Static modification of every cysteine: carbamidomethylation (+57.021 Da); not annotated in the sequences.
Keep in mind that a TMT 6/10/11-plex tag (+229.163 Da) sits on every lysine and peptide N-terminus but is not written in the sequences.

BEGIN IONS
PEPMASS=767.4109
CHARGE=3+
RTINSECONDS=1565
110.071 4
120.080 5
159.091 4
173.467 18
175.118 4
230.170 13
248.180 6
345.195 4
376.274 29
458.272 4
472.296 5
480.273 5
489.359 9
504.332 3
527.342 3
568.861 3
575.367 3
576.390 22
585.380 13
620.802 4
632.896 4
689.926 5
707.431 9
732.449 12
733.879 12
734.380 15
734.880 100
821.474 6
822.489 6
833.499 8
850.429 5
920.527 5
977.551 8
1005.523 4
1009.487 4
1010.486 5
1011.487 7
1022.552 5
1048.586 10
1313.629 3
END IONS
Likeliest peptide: EIIFTSGATESNNMSIK
Estimated confidence: 99%
Molecular formula: C94[13C]8H168N22[15N]2O33S
Theoretical neutral mass: 2299.2135 Da
Backbone bonds with an ion: 13 of 16
Protein: cysteine desulfurase (CTHT_0051230, G0SDB9)
Residues: 185-201
Marked peaks: 376.274: y1 | 576.390: y3 | 585.380: b3 | 230.170: intact tag | 732.449: b4 | 1048.586: b8 | 707.431: y4 | 489.359: y2 | 977.551: b7 | 833.499: b5 | 821.474: y5 | 120.080: imm. F | 920.527: b6 | 472.296: b2 | 1022.552: y7 | 1005.523: y7-NH3

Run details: The sample derives from Thermochaetoides thermophila. The sample: strain: CGMCC 3.17990; material: mycelium; medium: CCM medium; time: 3 days growth; temperature: 30, 50 and 55 °C mixed in one TMT set; fraction: 5. Protease for the digest: trypsin. Fragmentation was carried out by HCD, with Q Exactive Plus as the instrument.